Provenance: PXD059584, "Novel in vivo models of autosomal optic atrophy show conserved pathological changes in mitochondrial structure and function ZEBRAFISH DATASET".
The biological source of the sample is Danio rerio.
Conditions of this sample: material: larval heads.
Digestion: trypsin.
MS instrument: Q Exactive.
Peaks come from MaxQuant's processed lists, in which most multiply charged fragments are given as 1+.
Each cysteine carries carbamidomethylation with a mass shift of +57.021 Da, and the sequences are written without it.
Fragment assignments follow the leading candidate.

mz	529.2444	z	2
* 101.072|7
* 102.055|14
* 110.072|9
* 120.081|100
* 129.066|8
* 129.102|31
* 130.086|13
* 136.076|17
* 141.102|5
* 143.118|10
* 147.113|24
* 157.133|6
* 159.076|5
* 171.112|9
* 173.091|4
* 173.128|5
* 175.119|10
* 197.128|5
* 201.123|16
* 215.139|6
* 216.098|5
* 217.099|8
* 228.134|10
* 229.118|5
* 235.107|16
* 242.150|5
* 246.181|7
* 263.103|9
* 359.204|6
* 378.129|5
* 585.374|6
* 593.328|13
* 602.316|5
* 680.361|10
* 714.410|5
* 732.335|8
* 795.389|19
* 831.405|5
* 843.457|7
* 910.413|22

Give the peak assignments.
120.081 F immonium | 129.102 y1-H2O | 130.086 y1-NH3 | 136.076 Y immonium | 147.113 y1 | 235.107 a2 | 246.181 y2 | 263.103 b2 | 378.129 b3 | 593.328 y5 | 680.361 y6 | 795.389 y7 | 910.413 y8

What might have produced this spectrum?
FDDSPSYVK - 99%

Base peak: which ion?
m/z 120.081 is labelled F immonium, which refers to the immonium ion of phenylalanine.

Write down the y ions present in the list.
y1, y2, y5, y6, y7 and y8.

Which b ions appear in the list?
b2 and b3.

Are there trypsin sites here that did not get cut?
Zero.